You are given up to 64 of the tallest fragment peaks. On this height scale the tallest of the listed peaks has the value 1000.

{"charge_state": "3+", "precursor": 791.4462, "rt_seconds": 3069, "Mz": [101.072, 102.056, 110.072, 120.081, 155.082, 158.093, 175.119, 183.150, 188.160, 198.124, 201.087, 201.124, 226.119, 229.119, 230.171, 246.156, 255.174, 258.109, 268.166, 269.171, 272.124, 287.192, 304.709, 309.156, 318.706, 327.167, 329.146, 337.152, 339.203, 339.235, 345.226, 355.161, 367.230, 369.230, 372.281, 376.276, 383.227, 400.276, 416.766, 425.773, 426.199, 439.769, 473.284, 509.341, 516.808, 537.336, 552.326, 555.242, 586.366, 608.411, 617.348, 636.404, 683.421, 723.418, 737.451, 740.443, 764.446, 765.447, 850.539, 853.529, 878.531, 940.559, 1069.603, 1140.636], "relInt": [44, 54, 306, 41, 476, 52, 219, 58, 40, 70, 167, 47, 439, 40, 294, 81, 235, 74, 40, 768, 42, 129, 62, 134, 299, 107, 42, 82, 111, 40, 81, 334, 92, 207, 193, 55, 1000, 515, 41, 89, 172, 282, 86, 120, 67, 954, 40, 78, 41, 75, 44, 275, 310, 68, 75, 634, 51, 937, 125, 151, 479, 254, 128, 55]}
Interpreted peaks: 101.072: imm Q, 102.056: imm E, 110.072: imm H, 155.082: int. PG, 158.093: y1-17, 175.119: y1, 201.087: int. AQ[Deamidated], 201.124: int. SL, 226.119: int. PGA, 229.119: int. VE, 230.171: intact tag, 246.156: y2, 258.109: int. GAQ[Deamidated], 268.166: int. IPG, 269.171: b3^2+, 272.124: int. AQ[Deamidated]A, 287.192: b1, 318.706: b4^2+, 329.146: int. GAQ[Deamidated]A, 339.203: int. PLQ, 345.226: y3, 355.161: int. PGAQ[Deamidated], 372.281: a2, 383.227: b5^2+, 400.276: b2, 426.199: int. PGAQ[Deamidated]A, 439.769: b6^2+, 473.284: y4, 509.341: a3, 516.808: b8^2+, 537.336: b3, 552.326: b9^2+, 555.242: int. PGAQ[Deamidated]AE, 586.366: y5, 608.411: a4, 636.404: b4, 683.421: y6, 723.418: y7-17, 737.451: a5, 740.443: y7, 765.447: b5, 850.539: a6, 853.529: y8, 878.531: b6, 940.559: y9, 1069.603: y10, 1140.636: y11
Proposed peptide: [TMT6plex]-GIHVEIPGAQ[Deamidated]AESLGPLQVAR, likely, 70%; or [TMT6plex]-GIHVEIPGAQAESLGPLQVAR as its M+1 isotope, unlikely, 25%

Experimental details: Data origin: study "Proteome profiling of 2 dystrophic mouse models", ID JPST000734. This one is from Mus musculus. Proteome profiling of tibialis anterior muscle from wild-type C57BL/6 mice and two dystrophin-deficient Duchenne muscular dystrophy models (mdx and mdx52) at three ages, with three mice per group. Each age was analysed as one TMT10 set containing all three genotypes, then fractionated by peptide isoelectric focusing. Conditions of this sample: strain: C57BL/6 background; material: tibialis anterior muscle; health: mixed: healthy and Duchenne muscular dystrophy models; time: 80 weeks of age; multiplexed genotypes: wild type, mdx, mdx52 (3 mice each); fraction: IEF fraction 67. Enzyme: trypsin. Instrument and fragmentation method: Q Exactive, HCD.